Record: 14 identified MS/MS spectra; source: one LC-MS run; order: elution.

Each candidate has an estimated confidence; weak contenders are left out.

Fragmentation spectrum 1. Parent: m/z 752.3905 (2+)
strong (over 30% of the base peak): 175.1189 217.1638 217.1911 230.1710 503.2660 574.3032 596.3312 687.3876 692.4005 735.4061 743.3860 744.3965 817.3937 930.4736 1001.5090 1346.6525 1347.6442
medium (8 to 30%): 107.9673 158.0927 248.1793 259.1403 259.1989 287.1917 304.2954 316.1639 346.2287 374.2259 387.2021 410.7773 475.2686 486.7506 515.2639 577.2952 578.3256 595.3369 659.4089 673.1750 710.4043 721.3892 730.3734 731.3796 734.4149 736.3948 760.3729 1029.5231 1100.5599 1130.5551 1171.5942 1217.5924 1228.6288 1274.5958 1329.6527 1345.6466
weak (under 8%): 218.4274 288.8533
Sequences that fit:
  [+229.1629]-GSEALGGGGGGAAGTR [very high]
Intensity explained: 55%
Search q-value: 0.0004
Source protein: Sodium- and chloride-dependent GABA transporter 3 (Slc6a11, P31647)
Peaks accounted for: [(817.3937, "y11"), (175.1189, "y1"), (503.2660, "b3"), (687.3876, "b5"), (230.1710, "cleaved tag"), (574.3032, "b4"), (1001.5090, "y13"), (930.4736, "y12"), (744.3965, "b6"), (743.3860, "parent-H2O²⁺"), (316.1639, "y3-NH3"), (158.0927, "y1-NH3"), (287.1917, "b1"), (1100.5599, "b12"), (1171.5942, "b13"), (760.3729, "y10"), (374.2259, "b2"), (1217.5924, "y15"), (1130.5551, "y14"), (1228.6288, "b14"), (1029.5231, "b11"), (475.2686, "y5"), (387.2021, "y4-NH3"), (346.2287, "a2"), (1329.6527, "b15"), (259.1403, "y2-NH3"), (515.2639, "y6-NH3"), (259.1989, "a1")]

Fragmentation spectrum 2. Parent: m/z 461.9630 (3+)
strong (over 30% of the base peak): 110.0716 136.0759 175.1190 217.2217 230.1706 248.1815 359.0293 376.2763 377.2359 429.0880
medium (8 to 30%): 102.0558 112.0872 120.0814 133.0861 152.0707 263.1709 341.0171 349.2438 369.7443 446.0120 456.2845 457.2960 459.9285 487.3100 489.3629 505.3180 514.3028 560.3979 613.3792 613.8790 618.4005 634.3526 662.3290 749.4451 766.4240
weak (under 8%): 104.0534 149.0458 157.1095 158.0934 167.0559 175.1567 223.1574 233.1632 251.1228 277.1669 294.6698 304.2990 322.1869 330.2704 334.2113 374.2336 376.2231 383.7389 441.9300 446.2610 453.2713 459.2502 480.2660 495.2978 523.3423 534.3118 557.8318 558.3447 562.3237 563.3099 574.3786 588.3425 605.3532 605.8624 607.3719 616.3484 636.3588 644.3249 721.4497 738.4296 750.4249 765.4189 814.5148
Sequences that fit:
  [+229.1629]-RSPPVLEK[+229.1629] [very high]
Intensity explained: 26%
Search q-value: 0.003
Source protein: Ladinin 1 (Lad1, G3V779)
Peaks accounted for: [(230.1706, "cleaved tag"), (376.2763, "y1"), (505.3180, "y2"), (618.4005, "y3"), (456.2845, "y6²⁺"), (102.0558, "immonium E"), (749.4451, "b5-NH3"), (112.0872, "immonium R-NH3"), (487.3100, "y2-H2O"), (814.5148, "y5"), (383.7389, "b5²⁺"), (334.2113, "b4²⁺"), (277.1669, "b3-NH3²⁺")]

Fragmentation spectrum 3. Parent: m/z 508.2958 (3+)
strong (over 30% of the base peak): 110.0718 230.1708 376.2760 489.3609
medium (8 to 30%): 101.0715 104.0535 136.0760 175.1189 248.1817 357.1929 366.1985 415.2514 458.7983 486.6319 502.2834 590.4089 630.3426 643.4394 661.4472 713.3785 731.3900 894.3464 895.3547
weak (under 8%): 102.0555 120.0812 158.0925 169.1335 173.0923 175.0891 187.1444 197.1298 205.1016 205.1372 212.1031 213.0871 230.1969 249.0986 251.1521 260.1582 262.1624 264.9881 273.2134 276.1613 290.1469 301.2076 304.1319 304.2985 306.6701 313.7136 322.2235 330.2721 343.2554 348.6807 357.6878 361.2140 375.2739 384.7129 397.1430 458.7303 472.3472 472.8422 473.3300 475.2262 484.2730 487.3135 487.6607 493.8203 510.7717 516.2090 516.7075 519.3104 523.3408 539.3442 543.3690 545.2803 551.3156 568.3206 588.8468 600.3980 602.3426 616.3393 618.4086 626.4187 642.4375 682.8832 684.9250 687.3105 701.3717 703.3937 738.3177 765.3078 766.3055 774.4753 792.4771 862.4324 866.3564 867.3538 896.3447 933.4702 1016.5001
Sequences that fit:
  [+229.1629]-GQSQTMATLK[+229.1629] [very high]
Intensity explained: 48%
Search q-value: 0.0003
Source protein: Canopy 4 homolog (Zebrafish) (Cnpy4, B1WC84)
Peaks accounted for: [(376.2760, "y1"), (489.3609, "y2"), (230.1708, "cleaved tag"), (731.3900, "b5"), (590.4089, "y3"), (104.0535, "immonium M"), (661.4472, "y4"), (630.3426, "b4"), (713.3785, "b5-H2O"), (643.4394, "y4-H2O"), (502.2834, "b3"), (415.2514, "b2"), (101.0715, "immonium Q"), (862.4324, "b6"), (703.3937, "a5"), (774.4753, "y5-H2O"), (173.0923, "int. AT"), (484.2730, "b3-H2O"), (304.1319, "int. TMA"), (1016.5001, "b8-H2O"), (322.2235, "y4-H2O²⁺"), (933.4702, "b7")]

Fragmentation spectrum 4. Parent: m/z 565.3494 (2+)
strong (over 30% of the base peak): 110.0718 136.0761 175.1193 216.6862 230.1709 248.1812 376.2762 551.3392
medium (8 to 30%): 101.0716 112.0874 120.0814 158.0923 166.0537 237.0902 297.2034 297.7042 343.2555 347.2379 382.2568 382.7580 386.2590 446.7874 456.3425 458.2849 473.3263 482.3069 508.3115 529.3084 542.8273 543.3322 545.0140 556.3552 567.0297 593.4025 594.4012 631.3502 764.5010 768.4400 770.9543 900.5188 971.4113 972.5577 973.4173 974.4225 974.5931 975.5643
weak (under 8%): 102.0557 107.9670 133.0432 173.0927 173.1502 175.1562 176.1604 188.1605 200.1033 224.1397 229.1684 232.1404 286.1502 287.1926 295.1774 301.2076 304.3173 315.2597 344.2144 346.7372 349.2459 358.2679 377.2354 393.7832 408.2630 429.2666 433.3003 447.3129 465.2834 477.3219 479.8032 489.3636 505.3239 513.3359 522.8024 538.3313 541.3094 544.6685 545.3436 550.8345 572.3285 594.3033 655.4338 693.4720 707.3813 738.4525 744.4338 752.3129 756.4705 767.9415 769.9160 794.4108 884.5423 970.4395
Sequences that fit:
  [+229.1629]-GVLGVTAGAR [high]
Intensity explained: 20%
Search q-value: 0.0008
Peaks accounted for: [(230.1709, "cleaved tag"), (175.1193, "y1"), (556.3552, "b4"), (386.2590, "b2"), (158.0923, "y1-NH3"), (112.0874, "immonium R-NH3"), (631.3502, "y7"), (884.5423, "b8"), (286.1502, "y3-NH3"), (744.4338, "y8"), (655.4338, "b5"), (358.2679, "a2"), (756.4705, "b6"), (287.1926, "b1")]

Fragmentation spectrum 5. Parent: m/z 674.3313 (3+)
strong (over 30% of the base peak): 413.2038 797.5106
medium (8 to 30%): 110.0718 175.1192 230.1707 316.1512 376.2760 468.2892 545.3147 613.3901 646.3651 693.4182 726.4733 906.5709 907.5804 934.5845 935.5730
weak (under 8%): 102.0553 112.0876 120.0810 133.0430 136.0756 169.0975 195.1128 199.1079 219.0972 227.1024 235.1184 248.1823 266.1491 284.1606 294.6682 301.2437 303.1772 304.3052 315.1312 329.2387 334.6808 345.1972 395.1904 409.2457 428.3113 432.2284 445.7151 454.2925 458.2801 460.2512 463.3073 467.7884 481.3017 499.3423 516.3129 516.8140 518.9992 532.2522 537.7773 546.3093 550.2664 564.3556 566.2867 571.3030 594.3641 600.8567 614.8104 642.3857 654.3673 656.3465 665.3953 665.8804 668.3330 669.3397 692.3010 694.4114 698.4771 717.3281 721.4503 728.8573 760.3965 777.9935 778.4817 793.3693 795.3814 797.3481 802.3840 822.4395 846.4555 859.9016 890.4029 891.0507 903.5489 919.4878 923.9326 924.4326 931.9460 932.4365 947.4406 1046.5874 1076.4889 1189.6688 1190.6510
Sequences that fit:
  [+229.1629]-SDRPPYEGPPMFGGER [high]
Intensity explained: 15%
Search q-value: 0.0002
Peaks accounted for: [(230.1707, "cleaved tag"), (175.1192, "y1"), (947.4406, "y9"), (537.7773, "b7²⁺"), (793.3693, "y7"), (924.4326, "b15²⁺ M+1"), (566.2867, "b8²⁺"), (571.3030, "b3-NH3"), (728.8573, "b11²⁺"), (334.6808, "b4-NH3²⁺"), (136.0756, "immonium Y"), (923.9326, "b15²⁺"), (120.0810, "immonium F"), (1076.4889, "y10"), (102.0553, "immonium E"), (795.3814, "y14²⁺"), (668.3330, "parent-H2O³⁺"), (445.7151, "y8²⁺"), (294.6682, "b3²⁺"), (717.3281, "y13²⁺"), (432.2284, "b2"), (614.8104, "b9²⁺"), (802.3840, "b12²⁺"), (112.0876, "immonium R-NH3")]

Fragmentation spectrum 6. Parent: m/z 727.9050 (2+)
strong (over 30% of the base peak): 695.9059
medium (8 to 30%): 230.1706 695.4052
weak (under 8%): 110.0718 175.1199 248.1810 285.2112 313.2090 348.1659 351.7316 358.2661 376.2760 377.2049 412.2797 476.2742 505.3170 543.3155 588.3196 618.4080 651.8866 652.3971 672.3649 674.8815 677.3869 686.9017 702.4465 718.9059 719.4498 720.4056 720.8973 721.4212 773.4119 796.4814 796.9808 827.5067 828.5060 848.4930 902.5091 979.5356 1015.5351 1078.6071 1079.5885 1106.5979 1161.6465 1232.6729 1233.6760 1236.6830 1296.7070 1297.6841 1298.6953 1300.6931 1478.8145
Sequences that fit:
  [+229.1629]-M[+15.9949]VMETIEK[+229.1629] [high]
Intensity explained: 63%
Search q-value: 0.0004
Source protein: Splicing factor 3B subunit 1 (Sf3b1, G3V7T6)
Peaks accounted for: [(695.9059, "parent-CH4SO²⁺"), (230.1706, "cleaved tag"), (376.2760, "y1"), (358.2661, "y1-H2O"), (377.2049, "b1"), (505.3170, "y2"), (1078.6071, "y7"), (979.5356, "y6"), (719.4498, "y4"), (848.4930, "y5"), (718.9059, "parent-H2O²⁺"), (618.4080, "y3"), (1015.5351, "b7-CH4SO"), (543.3155, "b3-CH4SO"), (773.4119, "b5-CH4SO"), (476.2742, "b2")]

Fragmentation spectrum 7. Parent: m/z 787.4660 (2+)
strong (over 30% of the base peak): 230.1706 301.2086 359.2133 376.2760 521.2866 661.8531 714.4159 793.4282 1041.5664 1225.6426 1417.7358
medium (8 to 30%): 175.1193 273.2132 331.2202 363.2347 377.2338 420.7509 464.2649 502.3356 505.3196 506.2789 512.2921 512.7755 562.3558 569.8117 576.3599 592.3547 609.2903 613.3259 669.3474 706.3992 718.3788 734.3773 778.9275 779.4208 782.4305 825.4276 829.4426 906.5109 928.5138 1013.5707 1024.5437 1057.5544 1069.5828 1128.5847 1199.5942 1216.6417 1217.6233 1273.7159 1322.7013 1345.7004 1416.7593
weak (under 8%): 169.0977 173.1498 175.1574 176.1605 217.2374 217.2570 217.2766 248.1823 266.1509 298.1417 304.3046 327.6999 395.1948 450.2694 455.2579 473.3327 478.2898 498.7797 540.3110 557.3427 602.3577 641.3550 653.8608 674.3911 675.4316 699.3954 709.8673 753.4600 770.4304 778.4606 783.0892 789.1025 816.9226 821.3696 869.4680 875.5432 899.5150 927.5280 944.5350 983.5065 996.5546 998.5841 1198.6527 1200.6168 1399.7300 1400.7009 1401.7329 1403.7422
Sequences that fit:
  [+229.1629]-APTAESLVAEK[+229.1629] [high]
Intensity explained: 17%
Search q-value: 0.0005
Source protein: IQ motif and SEC7 domain-containing protein 3 (Iqsec3, Q76M68)
Peaks accounted for: [(230.1706, "cleaved tag"), (376.2760, "y1"), (301.2086, "b1"), (1273.7159, "y10"), (273.2132, "a1"), (505.3196, "y2"), (576.3599, "y3"), (899.5150, "b7"), (675.4316, "y4"), (875.5432, "y6"), (699.3954, "b5"), (998.5841, "b8"), (778.4606, "parent-H2O²⁺"), (1198.6527, "b10")]
Further peaks fit a co-eluting peptide: [+229.1629]-RGNPVSSNPPAEVDPDTILR/3 at m/z 788.43, with y1 175.1193, y4 502.3356, y6 714.4159, b5 753.4600, y7 829.4426, b7 927.5280, y8 928.5138, b8 1041.5664, y9 1057.5544, y11 1225.6426, y12 1322.7013

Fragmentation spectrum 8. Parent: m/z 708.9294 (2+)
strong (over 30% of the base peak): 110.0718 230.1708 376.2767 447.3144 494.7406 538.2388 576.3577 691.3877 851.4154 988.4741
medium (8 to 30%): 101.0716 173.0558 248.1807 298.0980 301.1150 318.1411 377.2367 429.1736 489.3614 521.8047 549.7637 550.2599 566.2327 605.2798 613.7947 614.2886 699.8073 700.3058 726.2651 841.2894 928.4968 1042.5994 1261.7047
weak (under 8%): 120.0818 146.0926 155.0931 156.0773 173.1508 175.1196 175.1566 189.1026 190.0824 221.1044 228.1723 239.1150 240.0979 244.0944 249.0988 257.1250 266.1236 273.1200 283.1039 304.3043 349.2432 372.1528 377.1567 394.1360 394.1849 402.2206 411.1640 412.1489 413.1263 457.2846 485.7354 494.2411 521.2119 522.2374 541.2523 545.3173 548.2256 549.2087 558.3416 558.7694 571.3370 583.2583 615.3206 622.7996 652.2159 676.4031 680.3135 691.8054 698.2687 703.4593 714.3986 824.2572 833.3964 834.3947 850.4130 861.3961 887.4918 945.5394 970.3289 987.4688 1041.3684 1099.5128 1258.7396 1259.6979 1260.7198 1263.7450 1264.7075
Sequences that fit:
  [+229.1629]-GDVNVVDLK[+229.1629] [high]
Intensity explained: 10%
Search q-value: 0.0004
Peaks accounted for: [(376.2767, "y1"), (230.1708, "cleaved tag"), (489.3614, "y2"), (928.4968, "b7"), (402.2206, "b2"), (714.3986, "b5"), (703.4593, "y4")]

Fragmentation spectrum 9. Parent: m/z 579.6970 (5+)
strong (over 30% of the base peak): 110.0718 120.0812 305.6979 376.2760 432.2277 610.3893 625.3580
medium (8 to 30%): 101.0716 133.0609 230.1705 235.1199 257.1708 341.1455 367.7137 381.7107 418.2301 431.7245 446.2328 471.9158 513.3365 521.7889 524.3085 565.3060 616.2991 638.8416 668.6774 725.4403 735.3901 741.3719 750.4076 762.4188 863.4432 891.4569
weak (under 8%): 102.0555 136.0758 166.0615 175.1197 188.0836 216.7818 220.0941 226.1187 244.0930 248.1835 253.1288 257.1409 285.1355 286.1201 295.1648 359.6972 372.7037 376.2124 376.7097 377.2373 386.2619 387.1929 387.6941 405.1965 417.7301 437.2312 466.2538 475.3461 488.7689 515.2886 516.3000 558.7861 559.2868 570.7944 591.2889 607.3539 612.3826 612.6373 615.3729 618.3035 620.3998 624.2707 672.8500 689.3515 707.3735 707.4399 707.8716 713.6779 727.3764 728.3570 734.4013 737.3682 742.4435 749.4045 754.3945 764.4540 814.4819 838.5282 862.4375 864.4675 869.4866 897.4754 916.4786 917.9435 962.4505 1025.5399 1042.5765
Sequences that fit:
  [+229.1629]-FFTHEPQDIHHFSPMGFPHK[+229.1629] [very high]
Intensity explained: 66%
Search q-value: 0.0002
Source protein: Clusterin (Clu, P05371)
Peaks accounted for: [(110.0718, "immonium H"), (120.0812, "immonium F"), (610.3893, "y3"), (376.2760, "y1"), (305.6979, "y3²⁺"), (625.3580, "b3"), (257.1708, "y2²⁺"), (513.3365, "y2"), (381.7107, "b4²⁺"), (446.2328, "b5²⁺"), (616.2991, "b8²⁺"), (230.1705, "cleaved tag"), (341.1455, "int. PQD"), (891.4569, "b5"), (668.6774, "y15³⁺"), (521.7889, "y7²⁺"), (565.3060, "y8²⁺"), (524.3085, "b2"), (762.4188, "b4"), (471.9158, "y10³⁺"), (741.3719, "b10²⁺"), (101.0716, "immonium Q"), (235.1199, "int. PH"), (638.8416, "y9²⁺"), (618.3035, "b13³⁺"), (607.3539, "b3-H2O"), (372.7037, "b4-H2O²⁺"), (707.8716, "y10²⁺ M+1"), (814.4819, "y5"), (286.1201, "int. PMG"), (672.8500, "b9²⁺"), (591.2889, "int. PQDIH"), (437.2312, "b5-H2O²⁺"), (285.1355, "int. HF"), (244.0930, "int. QD"), (226.1187, "int. PQ"), (707.3735, "y10²⁺"), (102.0555, "immonium E"), (559.2868, "b7²⁺ M+1"), (917.9435, "b13-H2O²⁺"), (558.7861, "b7²⁺"), (377.2373, "b1"), (1042.5765, "y7"), (1025.5399, "y7-NH3"), (257.1409, "int. HF-CO")]

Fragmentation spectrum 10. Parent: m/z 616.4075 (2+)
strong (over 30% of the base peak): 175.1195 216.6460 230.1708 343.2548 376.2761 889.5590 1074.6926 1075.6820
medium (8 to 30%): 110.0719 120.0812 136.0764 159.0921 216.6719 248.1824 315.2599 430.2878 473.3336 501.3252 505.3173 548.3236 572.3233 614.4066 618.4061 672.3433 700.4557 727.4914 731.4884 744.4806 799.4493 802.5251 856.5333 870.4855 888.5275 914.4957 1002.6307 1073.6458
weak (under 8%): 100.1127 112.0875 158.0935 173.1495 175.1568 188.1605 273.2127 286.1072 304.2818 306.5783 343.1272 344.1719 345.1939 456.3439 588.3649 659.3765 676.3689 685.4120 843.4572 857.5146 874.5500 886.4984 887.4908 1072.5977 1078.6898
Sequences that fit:
  [+229.1629]-ISAIIEK[+229.1629] [very high]
Intensity explained: 46%
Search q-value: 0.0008
Peaks accounted for: [(230.1708, "cleaved tag"), (376.2761, "y1"), (889.5590, "y6"), (343.2548, "b1"), (614.4066, "b4"), (315.2599, "a1"), (618.4061, "y3"), (501.3252, "b3"), (505.3173, "y2"), (473.3336, "a3"), (430.2878, "b2"), (856.5333, "b6"), (731.4884, "y4"), (727.4914, "b5"), (802.5251, "y5")]

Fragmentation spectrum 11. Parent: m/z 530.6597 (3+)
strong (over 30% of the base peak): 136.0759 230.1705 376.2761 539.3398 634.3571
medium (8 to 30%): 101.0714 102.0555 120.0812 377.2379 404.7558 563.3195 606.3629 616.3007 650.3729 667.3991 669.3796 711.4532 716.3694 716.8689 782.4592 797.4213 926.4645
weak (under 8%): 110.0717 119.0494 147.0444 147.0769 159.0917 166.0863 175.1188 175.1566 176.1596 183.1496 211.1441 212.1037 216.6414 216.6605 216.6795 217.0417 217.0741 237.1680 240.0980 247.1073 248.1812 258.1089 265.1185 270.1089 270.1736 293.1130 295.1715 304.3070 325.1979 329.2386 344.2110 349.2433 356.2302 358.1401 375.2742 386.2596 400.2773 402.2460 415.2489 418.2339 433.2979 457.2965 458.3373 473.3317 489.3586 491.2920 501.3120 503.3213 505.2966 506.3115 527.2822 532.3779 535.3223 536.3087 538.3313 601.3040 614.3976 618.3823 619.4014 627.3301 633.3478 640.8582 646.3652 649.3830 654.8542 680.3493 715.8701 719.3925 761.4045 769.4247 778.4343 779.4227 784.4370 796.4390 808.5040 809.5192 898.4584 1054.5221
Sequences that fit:
  [+229.1629]-VAPGDLPPLVVQR [high]
Intensity explained: 17%
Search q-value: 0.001
Source protein: Biogenesis of lysosome-related organelles complex 1 subunit 3 (Bloc1s3, D4A3V6)
Peaks accounted for: [(230.1705, "cleaved tag"), (669.3796, "b5"), (711.4532, "y6"), (404.7558, "y7²⁺"), (782.4592, "b6"), (101.0714, "immonium Q"), (400.2773, "b2"), (808.5040, "y7"), (329.2386, "b1"), (356.2302, "y6²⁺"), (175.1188, "y1"), (614.3976, "y5"), (501.3120, "y4"), (402.2460, "y3")]
Further peaks fit a co-eluting peptide: [+229.1629]-FWAYEQYK[+229.1629]/3 at m/z 531.62, with y1 376.2761, y2 539.3398, b2 563.3195, b3 634.3571, y3 667.3991, y4 796.4390, b4 797.4213, b5 926.4645, b6 1054.5221

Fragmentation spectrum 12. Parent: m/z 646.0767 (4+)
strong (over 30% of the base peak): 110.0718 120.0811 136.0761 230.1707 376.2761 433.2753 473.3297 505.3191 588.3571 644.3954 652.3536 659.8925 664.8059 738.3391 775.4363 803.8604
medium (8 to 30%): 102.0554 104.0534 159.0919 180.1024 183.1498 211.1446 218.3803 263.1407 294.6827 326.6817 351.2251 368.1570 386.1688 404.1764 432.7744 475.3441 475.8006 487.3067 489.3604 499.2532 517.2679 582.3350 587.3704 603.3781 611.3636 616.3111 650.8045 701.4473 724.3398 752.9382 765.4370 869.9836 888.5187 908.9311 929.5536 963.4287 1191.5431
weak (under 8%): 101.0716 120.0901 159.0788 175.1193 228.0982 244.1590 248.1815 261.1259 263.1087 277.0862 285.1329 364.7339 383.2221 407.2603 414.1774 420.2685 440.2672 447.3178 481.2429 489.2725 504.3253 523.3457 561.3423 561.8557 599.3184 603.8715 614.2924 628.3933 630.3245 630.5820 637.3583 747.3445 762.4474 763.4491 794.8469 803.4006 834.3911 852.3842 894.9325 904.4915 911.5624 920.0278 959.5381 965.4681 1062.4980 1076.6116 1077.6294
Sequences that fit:
  [+229.1629]-GDVDMSEVEHFMPILM[+15.9949]EK[+229.1629] [very high]
Intensity explained: 50%
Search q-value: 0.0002
Source protein: AP-1 complex subunit mu-1 (Ap1m1, Q32Q06)
Peaks accounted for: [(376.2761, "y1"), (738.3391, "b11²⁺"), (505.3191, "y2"), (664.8059, "b10²⁺"), (803.8604, "b12²⁺"), (120.0811, "immonium F"), (110.0718, "immonium H"), (652.3536, "y3"), (588.3571, "y3-CH4SO"), (230.1707, "cleaved tag"), (908.9311, "b14²⁺"), (1191.5431, "b9"), (616.3111, "b4"), (183.1498, "int. PI-CO"), (104.0534, "immonium M"), (102.0554, "immonium E"), (765.4370, "y4"), (294.6827, "y3-CH4SO²⁺"), (326.6817, "y3²⁺"), (963.4287, "b7"), (351.2251, "y4-CH4SO²⁺"), (211.1446, "int. PI"), (487.3067, "y2-H2O"), (852.3842, "b13²⁺"), (1062.4980, "b8"), (244.1590, "y2-H2O²⁺"), (261.1259, "int. LM[+15.9949]"), (383.2221, "y4²⁺"), (965.4681, "b15²⁺"), (834.3911, "b6"), (794.8469, "b12-H2O²⁺"), (285.1329, "int. HF"), (277.0862, "int. M[+15.9949]E"), (414.1774, "int. EHF")]

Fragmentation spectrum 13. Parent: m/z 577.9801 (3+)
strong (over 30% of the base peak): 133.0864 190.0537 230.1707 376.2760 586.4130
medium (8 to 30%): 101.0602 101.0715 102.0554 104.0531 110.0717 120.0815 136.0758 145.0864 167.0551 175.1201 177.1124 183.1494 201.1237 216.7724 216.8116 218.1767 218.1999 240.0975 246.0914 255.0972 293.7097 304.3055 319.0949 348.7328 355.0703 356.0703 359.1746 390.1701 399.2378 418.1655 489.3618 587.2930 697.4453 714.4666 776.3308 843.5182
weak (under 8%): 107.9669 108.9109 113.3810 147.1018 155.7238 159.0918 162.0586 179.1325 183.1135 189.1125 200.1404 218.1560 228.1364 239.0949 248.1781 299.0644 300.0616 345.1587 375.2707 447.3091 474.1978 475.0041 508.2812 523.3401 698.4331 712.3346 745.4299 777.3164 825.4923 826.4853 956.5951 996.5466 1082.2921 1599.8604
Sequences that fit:
  [+42.0106]-M[+15.9949]EVMNLIEQPIK[+229.1629] [very high]
Intensity explained: 57%
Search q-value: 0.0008
Source protein: Junction plakoglobin (Jup, Q6P0K8)
Peaks accounted for: [(586.4130, "y3"), (190.0537, "b1"), (376.2760, "y1"), (230.1707, "cleaved tag"), (489.3618, "y2"), (319.0949, "b2"), (843.5182, "y5"), (418.1655, "b3"), (776.3308, "b6"), (246.0914, "int. MN"), (359.1746, "int. MNL"), (293.7097, "y3²⁺"), (714.4666, "y4"), (697.4453, "y4-NH3"), (390.1701, "a3"), (102.0554, "immonium E"), (101.0715, "immonium Q"), (255.0972, "b2-CH4SO"), (104.0531, "immonium M"), (825.4923, "y5-H2O"), (826.4853, "y5-NH3"), (162.0586, "a1"), (712.3346, "b6-CH4SO"), (956.5951, "y6"), (345.1587, "int. VMN"), (228.1364, "int. NL"), (200.1404, "int. NL-CO")]

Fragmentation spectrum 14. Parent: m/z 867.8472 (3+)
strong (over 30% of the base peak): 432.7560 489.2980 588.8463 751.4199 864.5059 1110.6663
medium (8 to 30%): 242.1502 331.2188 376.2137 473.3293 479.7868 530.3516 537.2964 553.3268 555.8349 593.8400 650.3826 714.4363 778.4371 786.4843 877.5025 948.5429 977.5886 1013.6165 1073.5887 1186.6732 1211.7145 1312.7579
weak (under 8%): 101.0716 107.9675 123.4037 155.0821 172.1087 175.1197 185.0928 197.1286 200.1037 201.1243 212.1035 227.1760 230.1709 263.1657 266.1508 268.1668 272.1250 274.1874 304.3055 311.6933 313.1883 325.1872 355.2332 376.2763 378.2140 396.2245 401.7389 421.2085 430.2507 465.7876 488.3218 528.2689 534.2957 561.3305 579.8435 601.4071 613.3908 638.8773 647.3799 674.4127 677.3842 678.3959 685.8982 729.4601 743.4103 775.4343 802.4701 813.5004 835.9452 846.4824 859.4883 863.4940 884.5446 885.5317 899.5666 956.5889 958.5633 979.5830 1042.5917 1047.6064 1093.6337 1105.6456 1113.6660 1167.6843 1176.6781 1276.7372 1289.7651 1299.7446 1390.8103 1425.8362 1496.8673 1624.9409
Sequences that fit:
  [+229.1629]-TPPPELLQALTTPGGLGQLTLVR [very high]
Intensity explained: 43%
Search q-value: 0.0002
Source protein: Huntingtin (Htt, P51111)
Peaks accounted for: [(1110.6663, "y11"), (864.5059, "b6"), (751.4199, "b5"), (977.5886, "b7"), (1312.7579, "y13"), (1211.7145, "y12"), (555.8349, "y11²⁺"), (331.2188, "b1"), (786.4843, "y7"), (1013.6165, "y10"), (1425.8362, "y14"), (101.0716, "immonium Q"), (175.1197, "y1"), (313.1883, "int. LQA"), (1176.6781, "b9"), (1105.6456, "b8"), (846.4824, "b6-H2O"), (647.3799, "int. PPPELL"), (534.2957, "int. PPPEL"), (956.5889, "y9"), (1496.8673, "y15"), (230.1709, "cleaved tag"), (355.2332, "int. LLQ"), (1289.7651, "b10"), (274.1874, "y2"), (729.4601, "y6"), (899.5666, "y8"), (1093.6337, "y11-NH3"), (488.3218, "y4"), (421.2085, "int. PPPE"), (212.1035, "int. PGG"), (601.4071, "y5"), (1390.8103, "b11"), (325.1872, "int. PGGL"), (1624.9409, "y16")]

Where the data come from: organism=Rattus norvegicus. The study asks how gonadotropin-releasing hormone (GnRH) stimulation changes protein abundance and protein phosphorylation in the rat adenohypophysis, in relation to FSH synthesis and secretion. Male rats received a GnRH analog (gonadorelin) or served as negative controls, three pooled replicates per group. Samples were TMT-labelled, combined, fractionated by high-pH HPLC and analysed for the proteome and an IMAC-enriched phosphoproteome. The sample was digested using trypsin. Spectra were recorded on Q Exactive HF using HCD fragmentation.